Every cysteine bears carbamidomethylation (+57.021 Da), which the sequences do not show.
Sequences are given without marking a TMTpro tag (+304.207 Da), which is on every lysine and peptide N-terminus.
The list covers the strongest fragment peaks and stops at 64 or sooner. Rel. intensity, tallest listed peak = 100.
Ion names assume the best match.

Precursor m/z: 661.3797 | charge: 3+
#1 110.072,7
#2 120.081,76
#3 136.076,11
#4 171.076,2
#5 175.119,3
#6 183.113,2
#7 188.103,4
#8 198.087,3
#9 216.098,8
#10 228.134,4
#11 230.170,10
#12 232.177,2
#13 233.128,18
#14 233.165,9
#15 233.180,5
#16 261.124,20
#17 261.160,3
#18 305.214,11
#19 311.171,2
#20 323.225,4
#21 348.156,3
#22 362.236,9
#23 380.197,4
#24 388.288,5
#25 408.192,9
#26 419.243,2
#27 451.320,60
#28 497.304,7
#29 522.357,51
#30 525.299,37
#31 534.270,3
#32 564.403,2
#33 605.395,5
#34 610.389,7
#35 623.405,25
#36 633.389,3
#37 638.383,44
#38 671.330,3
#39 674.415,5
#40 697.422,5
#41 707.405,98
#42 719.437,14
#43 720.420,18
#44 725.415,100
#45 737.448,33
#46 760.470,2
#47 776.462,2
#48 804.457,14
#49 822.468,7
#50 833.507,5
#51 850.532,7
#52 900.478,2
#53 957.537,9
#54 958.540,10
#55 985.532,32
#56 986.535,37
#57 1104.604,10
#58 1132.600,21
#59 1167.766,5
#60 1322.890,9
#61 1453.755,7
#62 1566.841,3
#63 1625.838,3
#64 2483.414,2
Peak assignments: 451.320 [y1+] | 522.357 [y2+] | 623.405 [y3+] | 737.448 [y4+] | 850.532 [y5+] | 362.236 [b1+] | 525.299 [b2+] | 638.383 [b3+] | 725.415 [b4+] | 822.468 [b5+] | 985.532 [b6+] | 1132.600 [b7+] | 605.395 [y3-H2O+] | 719.437 [y4-H2O+] | 720.420 [y4-NH3+] | 833.507 [y5-NH3+] | 707.405 [b4-H2O+] | 804.457 [b5-H2O+] | 497.304 [a2+] | 610.389 [a3+] | 697.422 [a4+] | 957.537 [a6+] | 1104.604 [a7+] | 188.103 [internal-NT-CO] | 198.087 [internal-NT-H2O] | 216.098 [internal-NT] | 228.134 [internal-IN] | 233.128 [internal-PY-CO] | 233.165 [internal-FI-CO] | 261.124 [internal-PY] | 261.160 [internal-FI] | 348.156 [internal-SPY] | 408.192 [internal-PYF] | 120.081 [immonium F] | 136.076 [immonium Y] | 305.214 [intact tag] | 958.540 [a6+ iso1] | 986.535 [b6+ iso1]
Suggested sequence: GYISPYFINTAK (secure)
Modified residues: only the fixed ones | Molecular formula: C82[13C]14H146N16[15N]4O24 | Calculated monoisotopic mass: 1981.1170 Da | Precursor mass error: +0.1 ppm | Matched intensity: 89% | Bonds covered: 11 of 11 | Source protein: 60 kDa heat shock protein, mitochondrial (HSPD1, A0A9F2RBB2) | Species: Python bivittatus | Observed mass: 1981.117 Da | Order taken from the database: none

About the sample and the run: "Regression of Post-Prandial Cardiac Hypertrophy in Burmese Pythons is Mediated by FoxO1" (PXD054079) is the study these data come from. Sample organism: Python bivittatus. Conditions of this sample: material: heart ventricle tissue; mixed: pooled feeding timepoints (TMT multiplex). Protein cleavage by trypsin. Analysis was carried out on Q Exactive HF-X. Multiply charged fragments may be listed at their singly charged m/z, since the data were charge-deconvoluted.